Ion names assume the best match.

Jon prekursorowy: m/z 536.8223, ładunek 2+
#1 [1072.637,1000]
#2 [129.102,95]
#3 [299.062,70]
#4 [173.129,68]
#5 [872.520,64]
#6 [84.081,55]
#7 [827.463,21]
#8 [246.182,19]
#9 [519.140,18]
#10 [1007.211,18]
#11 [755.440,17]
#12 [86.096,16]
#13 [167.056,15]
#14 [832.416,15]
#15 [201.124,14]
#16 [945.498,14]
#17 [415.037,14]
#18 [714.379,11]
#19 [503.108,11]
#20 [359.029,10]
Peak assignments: 84.081 (immonium K-NH3); 86.096 (immonium L/I); 173.129 (a2); 201.124 (b2); 246.182 (y2); 714.379 (b7); 827.463 (b8); 872.520 (y8); 1072.637 (parent)
What it could be:
1. TVDKNGVLKV | 90%
Modified residues: none; Calculated monoisotopic mass: 1071.6288 Da; Share of listed intensity explained: 81%; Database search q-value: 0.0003; Species: Homo sapiens; Neutral mass: 1071.630 Da; Order taken from the database: T1-V2, D3-V7, K9-V10

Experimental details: Sample from Homo sapiens. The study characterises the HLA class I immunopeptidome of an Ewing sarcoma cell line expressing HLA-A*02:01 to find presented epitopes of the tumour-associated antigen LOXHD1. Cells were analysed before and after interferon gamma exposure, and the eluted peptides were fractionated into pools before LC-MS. Sample details: run type: fraction series; strain: SK-N-MC expressing HLA-A*02:01; material: cells; health: Ewing sarcoma; treatment: untreated; extract: HLA class I peptides (bb7.2 immunoprecipitation); fraction: 5. Digestion enzyme: none used. Spectrometer: Orbitrap Fusion.